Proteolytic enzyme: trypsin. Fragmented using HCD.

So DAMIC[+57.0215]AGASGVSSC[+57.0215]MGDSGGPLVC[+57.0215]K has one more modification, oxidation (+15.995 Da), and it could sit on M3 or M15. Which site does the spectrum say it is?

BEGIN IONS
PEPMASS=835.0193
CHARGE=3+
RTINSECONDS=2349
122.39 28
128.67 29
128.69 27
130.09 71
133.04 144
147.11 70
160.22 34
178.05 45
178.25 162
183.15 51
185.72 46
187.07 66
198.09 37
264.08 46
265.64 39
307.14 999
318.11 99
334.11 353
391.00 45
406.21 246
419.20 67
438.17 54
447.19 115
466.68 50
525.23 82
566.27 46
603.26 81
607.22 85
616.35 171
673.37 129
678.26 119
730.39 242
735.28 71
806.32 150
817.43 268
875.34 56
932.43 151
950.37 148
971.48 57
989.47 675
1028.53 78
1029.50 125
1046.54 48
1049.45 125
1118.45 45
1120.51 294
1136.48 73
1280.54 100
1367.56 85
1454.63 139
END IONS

The modification is on M3: DAM[+15.9949]IC[+57.0215]AGASGVSSC[+57.0215]MGDSGGPLVC[+57.0215]K. Supporting ion data: b3 at 334.11, b8 at 806.32 and y11 at 1120.51. Fit: M3, not M15.

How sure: almost certain, 99%
Peak identities: 307.14 (y2) | 989.47 (y10) | 334.11 (b3) | 1120.51 (y11) | 817.43 (y8) | 406.21 (y3) | 730.39 (y7) | 616.35 (y5) | 806.32 (b8) | 950.37 (b10) | 133.04 (immonium C(cam)) | 1454.63 (y14) | 673.37 (y6) | 1049.45 (b11) | 678.26 (b6) | 447.19 (b4) | 1280.54 (y12) | 607.22 (b5) | 1136.48 (b12) | 130.09 (y1-NH3) | 735.28 (b7) | 147.11 (y1) | 419.20 (a4) | 187.07 (b2) | 875.34 (b9-H2O) | 1118.45 (b12-H2O)